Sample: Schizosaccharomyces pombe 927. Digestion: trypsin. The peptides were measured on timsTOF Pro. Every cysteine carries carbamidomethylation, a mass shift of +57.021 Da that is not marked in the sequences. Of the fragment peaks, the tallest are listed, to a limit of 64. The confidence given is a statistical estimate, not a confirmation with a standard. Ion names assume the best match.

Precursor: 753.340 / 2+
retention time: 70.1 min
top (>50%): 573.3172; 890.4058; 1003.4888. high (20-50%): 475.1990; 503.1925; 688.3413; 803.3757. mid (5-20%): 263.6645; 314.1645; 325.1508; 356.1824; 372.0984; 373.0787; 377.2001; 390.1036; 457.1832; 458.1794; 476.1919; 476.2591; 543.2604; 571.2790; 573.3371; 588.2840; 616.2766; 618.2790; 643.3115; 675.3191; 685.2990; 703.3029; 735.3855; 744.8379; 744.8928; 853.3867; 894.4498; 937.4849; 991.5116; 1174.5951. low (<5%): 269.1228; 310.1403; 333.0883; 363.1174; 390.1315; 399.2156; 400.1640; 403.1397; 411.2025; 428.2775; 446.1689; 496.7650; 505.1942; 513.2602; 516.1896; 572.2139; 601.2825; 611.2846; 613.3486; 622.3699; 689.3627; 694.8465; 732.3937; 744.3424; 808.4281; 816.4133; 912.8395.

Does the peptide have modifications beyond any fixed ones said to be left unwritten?
No, there is none to report.

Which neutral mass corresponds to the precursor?
Mass (neutral) 1504.665 Da, computed as (m/z − 1.00728) × 2.

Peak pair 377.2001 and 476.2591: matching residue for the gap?
A residue mass of 99.0684, that of valine (V), matches the observed gap of 99.0590.

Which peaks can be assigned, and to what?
{"y9": 1003.4888, "y5": 573.3172, "y8": 890.4058, "a5": 475.1990, "y7": 803.3757, "y6": 688.3413, "b5": 503.1925, "a6": 588.2840, "b4-H2O": 372.0984, "y3": 377.2001, "b7-H2O": 685.2990, "b4": 390.1036, "b6": 616.2766, "b7": 703.3029, "y4": 476.2591, "parent-NH3++": 744.8379, "b3": 333.0883, "parent-H2O++": 744.3424, "int CDGL": 446.1689}

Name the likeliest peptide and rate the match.
GCDGLLSDDPVMAR [high, 99%]

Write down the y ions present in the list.
y3, y4, y5, y6, y7, y8 and y9.

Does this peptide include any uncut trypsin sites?
No site was missed.

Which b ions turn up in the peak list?
b3, b4, b5, b6 and b7.